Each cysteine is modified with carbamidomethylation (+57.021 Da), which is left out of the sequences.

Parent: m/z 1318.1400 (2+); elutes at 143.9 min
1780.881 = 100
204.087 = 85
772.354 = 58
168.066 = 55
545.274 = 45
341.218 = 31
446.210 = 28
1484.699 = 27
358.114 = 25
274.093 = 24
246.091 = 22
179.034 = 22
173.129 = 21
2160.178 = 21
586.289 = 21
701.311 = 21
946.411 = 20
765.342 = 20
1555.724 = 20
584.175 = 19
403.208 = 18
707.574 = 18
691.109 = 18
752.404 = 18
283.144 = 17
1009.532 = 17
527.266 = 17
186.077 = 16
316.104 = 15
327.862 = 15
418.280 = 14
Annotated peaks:
y17	1780.881
y6	772.354
b5	545.274
b4	446.210
y13	1484.699
a2	173.129
y4	586.289
y5	701.311
b5-H2O	527.266
Possible identities:
1) SIMNVFYPAGASGLNDLIADEYFK (prob. 0.90)
PTMs: none; Calculated mass: 2634.2676 Da; Precursor error: -0.8 ppm; Matched intensity: 39%; Bond coverage: 7 of 23; Observed mass: 2634.265 Da

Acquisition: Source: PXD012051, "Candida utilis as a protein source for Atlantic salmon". The biological material was derived from Salmo salar. The peptides come from proteins digested with trypsin. The mass spectrometer used for acquisition was Q Exactive.